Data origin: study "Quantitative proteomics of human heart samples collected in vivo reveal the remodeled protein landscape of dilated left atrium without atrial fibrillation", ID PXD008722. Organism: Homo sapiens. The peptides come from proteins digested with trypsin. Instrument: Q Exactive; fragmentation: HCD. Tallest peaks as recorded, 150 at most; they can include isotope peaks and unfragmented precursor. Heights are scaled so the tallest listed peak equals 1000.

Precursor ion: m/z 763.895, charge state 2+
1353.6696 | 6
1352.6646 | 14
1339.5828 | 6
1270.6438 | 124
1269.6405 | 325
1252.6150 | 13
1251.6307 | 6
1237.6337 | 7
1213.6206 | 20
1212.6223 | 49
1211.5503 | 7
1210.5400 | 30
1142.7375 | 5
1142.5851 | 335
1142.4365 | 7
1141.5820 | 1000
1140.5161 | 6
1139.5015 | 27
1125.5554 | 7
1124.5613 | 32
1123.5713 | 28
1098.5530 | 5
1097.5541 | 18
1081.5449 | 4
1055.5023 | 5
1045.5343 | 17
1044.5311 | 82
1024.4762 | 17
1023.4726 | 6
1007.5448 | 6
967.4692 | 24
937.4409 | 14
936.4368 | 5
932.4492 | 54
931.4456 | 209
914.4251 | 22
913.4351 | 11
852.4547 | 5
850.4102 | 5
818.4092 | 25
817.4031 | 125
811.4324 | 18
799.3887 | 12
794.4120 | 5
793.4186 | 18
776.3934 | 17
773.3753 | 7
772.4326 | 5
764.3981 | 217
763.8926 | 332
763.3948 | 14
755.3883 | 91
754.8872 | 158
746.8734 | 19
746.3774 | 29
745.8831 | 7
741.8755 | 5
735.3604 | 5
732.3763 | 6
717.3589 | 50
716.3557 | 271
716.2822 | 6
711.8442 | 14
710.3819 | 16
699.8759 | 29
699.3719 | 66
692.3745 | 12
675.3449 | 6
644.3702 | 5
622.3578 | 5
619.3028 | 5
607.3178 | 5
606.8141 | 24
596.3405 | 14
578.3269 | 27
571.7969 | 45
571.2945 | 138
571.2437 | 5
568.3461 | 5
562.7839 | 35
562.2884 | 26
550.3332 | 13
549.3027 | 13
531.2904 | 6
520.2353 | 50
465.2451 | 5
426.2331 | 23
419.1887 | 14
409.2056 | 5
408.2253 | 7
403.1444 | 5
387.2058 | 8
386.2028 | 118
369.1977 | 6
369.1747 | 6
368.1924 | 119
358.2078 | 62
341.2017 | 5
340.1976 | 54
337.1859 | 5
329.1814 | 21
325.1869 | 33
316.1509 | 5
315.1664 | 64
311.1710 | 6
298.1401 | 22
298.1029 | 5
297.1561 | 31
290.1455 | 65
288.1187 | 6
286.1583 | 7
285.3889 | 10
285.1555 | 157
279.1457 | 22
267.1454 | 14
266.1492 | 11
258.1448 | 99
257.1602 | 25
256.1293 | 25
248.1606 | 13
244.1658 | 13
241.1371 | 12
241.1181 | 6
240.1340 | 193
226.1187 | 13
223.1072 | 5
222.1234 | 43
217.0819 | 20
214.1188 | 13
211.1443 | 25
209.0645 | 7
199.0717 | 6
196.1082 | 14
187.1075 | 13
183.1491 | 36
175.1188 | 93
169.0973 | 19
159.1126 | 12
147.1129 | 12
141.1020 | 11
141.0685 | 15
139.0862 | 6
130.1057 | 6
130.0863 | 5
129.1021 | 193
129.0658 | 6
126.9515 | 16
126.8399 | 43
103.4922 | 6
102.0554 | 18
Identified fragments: 102.06 a(1); 129.07 int. GA; 141.10 int. AP-CO; 169.10 int. AP; 175.12 y(1); 183.15 int. PL-CO; 211.14 int. PL; 226.12 int. GAP; 240.13 b(2)-H2O; 241.12 b(2)-NH3; 241.14 b(2)-H2O isotope; 257.16 int. KGA; 258.14 b(2); 290.15 y(2); 297.16 b(3)-H2O; 298.14 b(3)-NH3; 311.17 int. LNT-H2O; 315.17 b(3); 325.19 int. PLN; 329.18 int. LNT; 358.21 a(4); 368.19 b(4)-H2O; 369.17 b(4)-NH3; 369.20 b(4)-H2O isotope; 386.20 b(4); 387.21 b(4) isotope; 409.21 y(7) 2+; 419.19 y(3); 426.23 int. PLNT; 465.25 b(5)-H2O; 520.24 y(4); 562.29 y(10)-H2O 2+; 562.78 y(10)-NH3 2+; 568.35 a(6); 571.29 y(10) 2+; 571.80 y(10) 2+ isotope; 578.33 b(6)-H2O; 596.34 b(6); 606.81 y(11) 2+; 607.32 y(11) 2+ isotope; 619.30 y(5); 622.36 int. PLNTPV; 692.37 b(7)-H2O; 699.37 y(13) 2+; 699.88 y(13) 2+ isotope; 710.38 b(7); 716.36 y(6); 717.36 y(6) isotope; 754.89 precursor-H2O 2+; 755.39 precursor-H2O 2+ isotope; 763.89 precursor 2+; 764.40 precursor 2+ isotope; 793.42 b(8)-H2O; 799.39 y(7)-H2O; 811.43 b(8); 817.40 y(7); 818.41 y(7) isotope; 913.44 y(8)-H2O; 914.43 y(8)-NH3; 931.45 y(8); 932.45 y(8) isotope; 1007.54 b(10); 1044.53 y(9); 1045.53 y(9) isotope; 1123.57 y(10)-H2O; 1124.56 y(10)-NH3; 1125.56 y(10)-NH3 isotope; 1141.58 y(10); 1142.59 y(10) isotope; 1212.62 y(11); 1213.62 y(11) isotope; 1237.63 b(12); 1251.63 y(12)-H2O; 1252.62 y(12)-NH3; 1269.64 y(12); 1270.64 y(12) isotope; 1352.66 b(13); 1353.67 b(13) isotope
ID: EKGAPLNTPVTEDR
Confidence in the match: high, 99%
Mods: none
Calculated monoisotopic mass: 1525.7736 Da
Bonds covered: 13 of 13
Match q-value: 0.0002
Source protein: Electron transfer flavoprotein-ubiquinone oxidoreductase, mitochondrial (ETFDH, Q16134)
Position in protein: 133-146
Observed mass: 1525.775 Da